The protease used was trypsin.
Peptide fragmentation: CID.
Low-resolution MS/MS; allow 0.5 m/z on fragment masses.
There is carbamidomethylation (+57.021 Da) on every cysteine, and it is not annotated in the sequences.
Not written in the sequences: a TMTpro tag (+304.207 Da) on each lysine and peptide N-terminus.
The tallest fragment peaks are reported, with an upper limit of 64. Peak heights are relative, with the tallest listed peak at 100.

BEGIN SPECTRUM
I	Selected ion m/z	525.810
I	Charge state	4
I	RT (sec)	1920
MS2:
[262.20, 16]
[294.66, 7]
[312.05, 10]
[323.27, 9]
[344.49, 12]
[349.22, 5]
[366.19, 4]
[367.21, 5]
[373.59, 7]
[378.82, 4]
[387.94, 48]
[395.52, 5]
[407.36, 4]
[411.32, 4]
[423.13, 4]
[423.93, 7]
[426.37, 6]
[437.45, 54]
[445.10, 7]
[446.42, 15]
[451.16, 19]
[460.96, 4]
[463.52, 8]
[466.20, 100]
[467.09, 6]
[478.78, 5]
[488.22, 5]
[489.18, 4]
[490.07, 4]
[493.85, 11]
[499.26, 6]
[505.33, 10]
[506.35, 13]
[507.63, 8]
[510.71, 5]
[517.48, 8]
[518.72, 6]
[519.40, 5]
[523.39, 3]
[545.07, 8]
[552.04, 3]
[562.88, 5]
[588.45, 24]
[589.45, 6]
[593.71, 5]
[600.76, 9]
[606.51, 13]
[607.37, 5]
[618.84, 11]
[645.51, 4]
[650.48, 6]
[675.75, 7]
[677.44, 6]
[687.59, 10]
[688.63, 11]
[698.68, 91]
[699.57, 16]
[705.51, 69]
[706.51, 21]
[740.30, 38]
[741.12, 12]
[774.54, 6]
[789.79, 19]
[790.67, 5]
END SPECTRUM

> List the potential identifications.
TLSVPDKEVPGHGR (prob. 99%)

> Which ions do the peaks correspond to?
262.20 (y5^2) | 466.20 (y10^3) | 505.33 (y5-18) | 519.40 (b2) | 523.39 (y5) | 588.45 (b3-18) | 589.45 (b3-18+i) | 606.51 (b3) | 607.37 (b3+i) | 698.68 (y10^2) | 705.51 (b4) | 706.51 (b4+i) | 740.30 (b8^2) | 789.79 (b9^2)

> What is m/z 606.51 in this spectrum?
The signal at m/z 606.51 corresponds to b3, namely the first 3 residues (TLS), charge 1+.